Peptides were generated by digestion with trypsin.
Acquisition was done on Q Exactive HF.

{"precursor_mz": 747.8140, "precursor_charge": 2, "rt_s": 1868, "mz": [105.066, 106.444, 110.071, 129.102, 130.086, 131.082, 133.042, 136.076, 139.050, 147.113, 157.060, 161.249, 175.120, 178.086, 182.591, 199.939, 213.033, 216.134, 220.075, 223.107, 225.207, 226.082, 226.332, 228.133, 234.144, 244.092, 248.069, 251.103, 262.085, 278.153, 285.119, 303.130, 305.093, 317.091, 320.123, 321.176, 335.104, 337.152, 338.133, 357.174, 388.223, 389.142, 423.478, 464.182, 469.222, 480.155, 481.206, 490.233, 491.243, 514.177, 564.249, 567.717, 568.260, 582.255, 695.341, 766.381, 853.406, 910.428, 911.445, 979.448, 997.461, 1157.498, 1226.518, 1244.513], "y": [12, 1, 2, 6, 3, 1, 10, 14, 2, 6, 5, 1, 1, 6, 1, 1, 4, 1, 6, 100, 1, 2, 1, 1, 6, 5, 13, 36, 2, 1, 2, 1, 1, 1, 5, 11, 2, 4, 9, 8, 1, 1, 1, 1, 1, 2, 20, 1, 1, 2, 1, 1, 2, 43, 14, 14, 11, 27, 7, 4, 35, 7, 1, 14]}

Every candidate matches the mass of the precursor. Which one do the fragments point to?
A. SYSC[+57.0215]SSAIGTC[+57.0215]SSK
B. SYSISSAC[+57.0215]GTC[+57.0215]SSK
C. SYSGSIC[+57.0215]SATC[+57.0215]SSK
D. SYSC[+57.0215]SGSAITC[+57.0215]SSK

SYSC[+57.0215]SGSAITC[+57.0215]SSK (D). b and y ions that find a matching peak: 11 for A, 9 for B, 9 for C and 14 for D.

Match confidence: very high
Annotation: 223.107 -> a2, 582.255 -> y5, 251.103 -> b2, 997.461 -> y10, 910.428 -> y9, 481.206 -> y4, 1244.513 -> y12, 136.076 -> immonium Y, 766.381 -> y7, 695.341 -> y6, 248.069 -> internal SC[+57.0215], 321.176 -> y3, 853.406 -> y8, 133.042 -> immonium C(cam), 338.133 -> b3, 1157.498 -> y11, 220.075 -> internal SC[+57.0215]-CO, 129.102 -> y1-H2O, 234.144 -> y2, 147.113 -> y1, 320.123 -> b3-H2O, 979.448 -> y10-H2O, 130.086 -> y1-NH3, 335.104 -> internal SC[+57.0215]S, 480.155 -> b4-H2O, 262.085 -> internal TC[+57.0215], 317.091 -> internal SC[+57.0215]S-H2O, 1226.518 -> y12-H2O, 564.249 -> y5-H2O, 464.182 -> y4-NH3, 303.130 -> internal SGSA, 305.093 -> internal C[+57.0215]SG, 490.233 -> y10-H2O++, 216.134 -> y2-H2O